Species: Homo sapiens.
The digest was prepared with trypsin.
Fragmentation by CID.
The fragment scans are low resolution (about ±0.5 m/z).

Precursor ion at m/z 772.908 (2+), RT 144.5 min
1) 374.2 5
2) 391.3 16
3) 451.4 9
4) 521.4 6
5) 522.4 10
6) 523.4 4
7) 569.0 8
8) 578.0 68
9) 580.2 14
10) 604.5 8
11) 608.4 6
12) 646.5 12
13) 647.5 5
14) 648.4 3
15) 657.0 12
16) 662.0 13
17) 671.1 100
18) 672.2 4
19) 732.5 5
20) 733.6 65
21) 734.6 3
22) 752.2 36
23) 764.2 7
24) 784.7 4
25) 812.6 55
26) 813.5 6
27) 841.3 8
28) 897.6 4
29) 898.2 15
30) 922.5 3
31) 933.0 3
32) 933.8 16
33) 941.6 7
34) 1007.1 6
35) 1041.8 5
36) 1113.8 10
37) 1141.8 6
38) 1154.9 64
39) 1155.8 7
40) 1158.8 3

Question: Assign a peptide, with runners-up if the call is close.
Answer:
1. [TMTpro]-VAEEPPNLWW (confidence 99%)

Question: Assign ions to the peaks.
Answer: 733.6 (b4); 1154.9 (b8); 812.6 (y6); 391.3 (y2); 604.5 (b3); 764.2 (prec-H2O²⁺); 1155.8 (b8 iso1); 941.6 (y7); 813.5 (y6 iso1); 1141.8 (y9); 1041.8 (b7); 734.6 (b4 iso1)

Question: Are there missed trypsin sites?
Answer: Zero.

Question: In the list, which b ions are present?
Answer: b3, b4, b7 and b8.